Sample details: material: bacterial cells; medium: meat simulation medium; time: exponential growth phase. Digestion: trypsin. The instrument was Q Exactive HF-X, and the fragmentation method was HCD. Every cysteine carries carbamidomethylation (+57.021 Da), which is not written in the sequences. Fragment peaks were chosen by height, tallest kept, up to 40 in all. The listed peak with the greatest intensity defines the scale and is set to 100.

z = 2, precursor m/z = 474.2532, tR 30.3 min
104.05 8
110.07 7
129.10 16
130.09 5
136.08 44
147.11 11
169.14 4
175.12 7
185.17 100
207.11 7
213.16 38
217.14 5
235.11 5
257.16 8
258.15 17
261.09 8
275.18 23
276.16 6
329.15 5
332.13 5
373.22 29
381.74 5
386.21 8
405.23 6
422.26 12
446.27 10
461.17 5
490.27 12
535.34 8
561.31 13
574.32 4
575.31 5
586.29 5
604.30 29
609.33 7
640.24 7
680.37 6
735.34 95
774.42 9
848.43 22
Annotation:
ion	m/z
y1	147.11
y2	275.18
y5	604.30
y6	735.34
y7	848.43
b2	213.16
y1-H2O	129.10
y1-NH3	130.09
y2-H2O	257.16
y2-NH3	258.15
y3-H2O	386.21
y5-H2O	586.29
a2	185.17
int ME	261.09
int AEQ	329.15
int MEA	332.13
int MEAE	461.17
immonium M	104.05
Shortlist:
1. VLMEAEQK - firm, 99%
Calculated mass: 946.4794 Da; Matched intensity: 65%; Observed mass: 946.492 Da; Order not shown by the fragments: E4-E6
Apparently also in the isolation window: KVGHIINVASQAGK (3+, m/z 474.62): b4 422.26, y5 490.27, b5 535.34, y6 561.31, y8 774.42